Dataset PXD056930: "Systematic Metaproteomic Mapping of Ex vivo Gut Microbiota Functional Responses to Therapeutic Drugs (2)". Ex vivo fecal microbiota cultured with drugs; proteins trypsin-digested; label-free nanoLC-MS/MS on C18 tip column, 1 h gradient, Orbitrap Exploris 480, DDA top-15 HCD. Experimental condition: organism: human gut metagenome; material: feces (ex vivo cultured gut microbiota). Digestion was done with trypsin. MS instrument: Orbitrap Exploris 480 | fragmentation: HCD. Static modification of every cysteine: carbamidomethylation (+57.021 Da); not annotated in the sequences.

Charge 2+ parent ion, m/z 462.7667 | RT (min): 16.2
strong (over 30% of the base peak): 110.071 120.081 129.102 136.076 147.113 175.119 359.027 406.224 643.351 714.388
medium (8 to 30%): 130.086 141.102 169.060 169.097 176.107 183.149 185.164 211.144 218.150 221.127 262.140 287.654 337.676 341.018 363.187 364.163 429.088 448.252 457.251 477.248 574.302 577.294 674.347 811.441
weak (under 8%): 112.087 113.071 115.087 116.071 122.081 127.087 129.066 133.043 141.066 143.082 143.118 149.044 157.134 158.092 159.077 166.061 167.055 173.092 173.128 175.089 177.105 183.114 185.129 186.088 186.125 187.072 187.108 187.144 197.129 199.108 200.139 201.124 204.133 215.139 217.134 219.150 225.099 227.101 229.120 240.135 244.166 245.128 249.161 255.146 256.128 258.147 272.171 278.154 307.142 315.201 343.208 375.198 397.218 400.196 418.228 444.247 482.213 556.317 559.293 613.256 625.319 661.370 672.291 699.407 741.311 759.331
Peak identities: 175.119 y1 +R; 272.171 y2 +P; 343.208 y3 +A; 457.251 y4 +N; 556.317 y5 +V; 643.351 y6 +S; 714.388 y7 +A; 811.441 y8 +P; 406.224 y8^2+; 211.144 b2 +LP; 158.092 y1-17; 255.146 y2-17; 397.218 y8-18^2+; 183.149 a2; 256.128 internal PAS; 112.087 imm(R-17)
Call: LPASVNAPR
Est. probability: 99%
Calculated mass: 923.5189 Da; Error: -0.0 ppm; Explained intensity: 24%; Bonds covered: 8 of 8; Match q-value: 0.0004; Residues the ladder does not order: none